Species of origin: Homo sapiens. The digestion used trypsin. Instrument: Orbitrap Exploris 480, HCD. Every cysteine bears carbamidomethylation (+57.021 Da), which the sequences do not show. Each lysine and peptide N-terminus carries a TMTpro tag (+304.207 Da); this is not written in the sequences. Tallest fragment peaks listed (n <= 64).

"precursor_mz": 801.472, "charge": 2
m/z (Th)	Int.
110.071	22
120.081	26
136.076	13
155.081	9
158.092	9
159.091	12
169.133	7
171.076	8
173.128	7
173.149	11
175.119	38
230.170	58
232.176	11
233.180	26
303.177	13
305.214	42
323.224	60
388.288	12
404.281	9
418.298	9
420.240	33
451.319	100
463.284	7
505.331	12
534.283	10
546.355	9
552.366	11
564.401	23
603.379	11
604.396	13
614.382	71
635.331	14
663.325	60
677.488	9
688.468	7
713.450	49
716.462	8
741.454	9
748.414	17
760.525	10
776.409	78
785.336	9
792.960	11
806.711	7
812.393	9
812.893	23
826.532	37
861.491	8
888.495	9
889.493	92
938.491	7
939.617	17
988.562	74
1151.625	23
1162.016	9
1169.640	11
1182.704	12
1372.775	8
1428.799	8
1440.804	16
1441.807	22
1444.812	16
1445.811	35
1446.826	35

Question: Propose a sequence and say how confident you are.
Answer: DNELLVYK - confident, 99%

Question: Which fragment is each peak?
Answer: 451.319 y1; 614.382 y2; 713.450 y3; 826.532 y4; 939.617 y5; 1182.704 y7; 420.240 b1; 534.283 b2; 663.325 b3; 776.409 b4; 889.493 b5; 988.562 b6; 1151.625 b7; 635.331 a3; 748.414 a4; 792.960 precursor-NH3^2+; 136.076 immonium Y; 305.214 tag ion

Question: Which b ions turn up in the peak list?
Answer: b1, b2, b3, b4, b5, b6 and b7.